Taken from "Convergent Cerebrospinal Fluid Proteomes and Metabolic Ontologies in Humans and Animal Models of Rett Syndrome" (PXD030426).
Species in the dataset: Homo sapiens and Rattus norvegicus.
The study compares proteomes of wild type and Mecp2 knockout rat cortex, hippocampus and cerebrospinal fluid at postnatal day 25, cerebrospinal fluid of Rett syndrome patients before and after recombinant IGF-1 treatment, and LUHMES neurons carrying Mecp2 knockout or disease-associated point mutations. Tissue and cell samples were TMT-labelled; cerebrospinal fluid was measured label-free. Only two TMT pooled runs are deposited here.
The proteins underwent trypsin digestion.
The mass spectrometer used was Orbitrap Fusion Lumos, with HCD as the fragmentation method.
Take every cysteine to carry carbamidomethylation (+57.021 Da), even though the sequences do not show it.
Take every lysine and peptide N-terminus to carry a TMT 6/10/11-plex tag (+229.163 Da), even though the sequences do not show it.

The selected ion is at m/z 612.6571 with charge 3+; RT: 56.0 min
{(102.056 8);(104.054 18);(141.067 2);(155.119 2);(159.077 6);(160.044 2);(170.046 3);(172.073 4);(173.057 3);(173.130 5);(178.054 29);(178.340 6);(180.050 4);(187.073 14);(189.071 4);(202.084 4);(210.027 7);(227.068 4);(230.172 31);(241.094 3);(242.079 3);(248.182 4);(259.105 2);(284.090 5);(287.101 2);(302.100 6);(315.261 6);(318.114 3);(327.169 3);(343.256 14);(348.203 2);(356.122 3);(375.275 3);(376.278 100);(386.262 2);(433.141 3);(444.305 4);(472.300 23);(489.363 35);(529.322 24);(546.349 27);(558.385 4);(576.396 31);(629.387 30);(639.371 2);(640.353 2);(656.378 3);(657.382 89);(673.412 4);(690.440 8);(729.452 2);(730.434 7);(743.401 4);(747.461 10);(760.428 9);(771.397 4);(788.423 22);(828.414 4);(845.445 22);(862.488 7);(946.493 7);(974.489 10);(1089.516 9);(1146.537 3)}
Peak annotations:
m/z 376.278: y1
m/z 657.382: b4
m/z 489.363: y2
m/z 576.396: y3
m/z 230.172: tag ion
m/z 629.387: a4
m/z 529.322: b3
m/z 472.300: b2
m/z 788.423: b5
m/z 845.445: b6
m/z 104.054: Imm-M
m/z 343.256: b1
m/z 187.073: int(EG)
m/z 974.489: b7
m/z 747.461: y5
m/z 760.428: a5
m/z 1089.516: b8
m/z 690.440: y4
m/z 102.056: Imm-E
m/z 862.488: y6
m/z 730.434: y5-17
m/z 946.493: a7
m/z 315.261: a1
m/z 159.077: int(EG-28)
m/z 302.100: int(GED)
m/z 284.090: int(GED-18)
m/z 673.412: y4-17
m/z 444.305: a2
m/z 189.071: int(MG)
m/z 172.073: int(GN)
m/z 558.385: y3-18
m/z 771.397: b5-17
m/z 202.084: int(NS)
m/z 828.414: b6-17
m/z 1146.537: b9
m/z 241.094: int(GNS-18)
m/z 433.141: int(MGED)
m/z 173.057: int(DG)
m/z 318.114: int(MGE)
m/z 639.371: b4-18
m/z 259.105: int(GNS)
m/z 640.353: b4-17
m/z 287.101: int(DGN)
m/z 729.452: y5-18
First choice: LEGQMGEDGNSIK
Confidence in the match: very strong, 99%
PTMs: only the fixed ones | Error: -0.3 ppm | Share of listed intensity explained: 84% | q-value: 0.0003 | Measured neutral mass: 1834.949 Da | Order taken from the database: none